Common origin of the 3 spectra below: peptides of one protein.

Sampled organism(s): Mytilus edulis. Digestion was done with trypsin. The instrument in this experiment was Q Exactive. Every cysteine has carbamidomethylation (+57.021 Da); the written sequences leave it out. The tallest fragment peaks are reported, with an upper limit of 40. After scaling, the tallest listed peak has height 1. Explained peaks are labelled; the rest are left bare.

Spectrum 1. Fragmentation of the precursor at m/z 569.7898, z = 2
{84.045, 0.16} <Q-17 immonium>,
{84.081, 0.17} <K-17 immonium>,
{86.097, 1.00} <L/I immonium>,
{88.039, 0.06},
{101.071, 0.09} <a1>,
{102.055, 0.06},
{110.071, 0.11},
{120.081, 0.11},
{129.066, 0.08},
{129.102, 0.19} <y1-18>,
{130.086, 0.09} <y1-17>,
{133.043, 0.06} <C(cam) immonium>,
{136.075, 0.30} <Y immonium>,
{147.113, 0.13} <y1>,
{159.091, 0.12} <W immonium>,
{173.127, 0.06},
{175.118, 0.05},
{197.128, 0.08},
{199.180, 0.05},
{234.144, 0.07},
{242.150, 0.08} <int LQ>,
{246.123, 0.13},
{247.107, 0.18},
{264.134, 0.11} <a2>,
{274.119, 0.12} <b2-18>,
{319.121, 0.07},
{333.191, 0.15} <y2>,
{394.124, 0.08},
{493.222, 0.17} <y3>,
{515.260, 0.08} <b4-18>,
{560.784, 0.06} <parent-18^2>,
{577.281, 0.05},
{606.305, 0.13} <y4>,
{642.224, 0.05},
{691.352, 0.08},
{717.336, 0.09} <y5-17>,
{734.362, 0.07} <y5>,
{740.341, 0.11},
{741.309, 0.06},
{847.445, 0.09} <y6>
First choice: QYLQICWK
How sure: very strong
Alternative assignments: none in contention

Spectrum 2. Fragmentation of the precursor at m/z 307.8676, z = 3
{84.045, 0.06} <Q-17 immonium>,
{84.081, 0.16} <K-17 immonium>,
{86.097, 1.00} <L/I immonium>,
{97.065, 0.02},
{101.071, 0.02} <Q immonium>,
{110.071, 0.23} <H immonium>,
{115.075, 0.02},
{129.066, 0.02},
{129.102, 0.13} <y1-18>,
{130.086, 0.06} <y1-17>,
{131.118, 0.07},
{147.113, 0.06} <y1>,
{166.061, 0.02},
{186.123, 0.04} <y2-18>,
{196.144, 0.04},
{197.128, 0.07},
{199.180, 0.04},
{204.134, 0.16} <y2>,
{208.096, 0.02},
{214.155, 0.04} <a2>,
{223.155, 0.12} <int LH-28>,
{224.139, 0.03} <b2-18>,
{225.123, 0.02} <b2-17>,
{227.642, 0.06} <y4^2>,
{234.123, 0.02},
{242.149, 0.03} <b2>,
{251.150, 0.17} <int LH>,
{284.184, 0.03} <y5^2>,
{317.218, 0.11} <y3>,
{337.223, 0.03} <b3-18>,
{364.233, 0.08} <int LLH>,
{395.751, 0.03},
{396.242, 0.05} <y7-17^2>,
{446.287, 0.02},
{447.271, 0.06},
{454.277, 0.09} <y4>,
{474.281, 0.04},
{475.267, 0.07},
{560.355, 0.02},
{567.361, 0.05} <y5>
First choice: LQLLHIGK
How sure: very strong
Alternative assignments: none in contention

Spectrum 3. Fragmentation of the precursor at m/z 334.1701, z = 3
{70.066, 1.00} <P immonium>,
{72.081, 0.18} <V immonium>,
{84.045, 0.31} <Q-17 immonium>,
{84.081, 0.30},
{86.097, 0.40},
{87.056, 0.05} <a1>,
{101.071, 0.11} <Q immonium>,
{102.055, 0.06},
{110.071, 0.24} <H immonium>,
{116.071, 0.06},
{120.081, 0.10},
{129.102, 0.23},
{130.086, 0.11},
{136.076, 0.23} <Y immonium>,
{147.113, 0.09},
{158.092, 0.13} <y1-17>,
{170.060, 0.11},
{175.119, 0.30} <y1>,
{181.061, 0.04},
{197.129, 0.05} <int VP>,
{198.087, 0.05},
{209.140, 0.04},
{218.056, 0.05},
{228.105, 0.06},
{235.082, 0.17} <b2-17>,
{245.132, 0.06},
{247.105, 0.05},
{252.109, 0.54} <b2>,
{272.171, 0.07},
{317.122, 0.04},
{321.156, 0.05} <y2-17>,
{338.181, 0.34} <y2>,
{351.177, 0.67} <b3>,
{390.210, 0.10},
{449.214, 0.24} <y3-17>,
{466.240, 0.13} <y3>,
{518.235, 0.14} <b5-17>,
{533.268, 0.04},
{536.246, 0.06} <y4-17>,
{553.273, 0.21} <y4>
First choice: NHVPSQYR
How sure: very strong
Alternative assignments: none in contention

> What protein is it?
ABCG8 (MEDL_32609, A0A8S3SLC7).

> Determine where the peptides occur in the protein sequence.
NHVPSQYR (831-838), LQLLHIGK (854-861), QYLQICWK (897-904).

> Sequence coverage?
2% (24 of 1398 residues).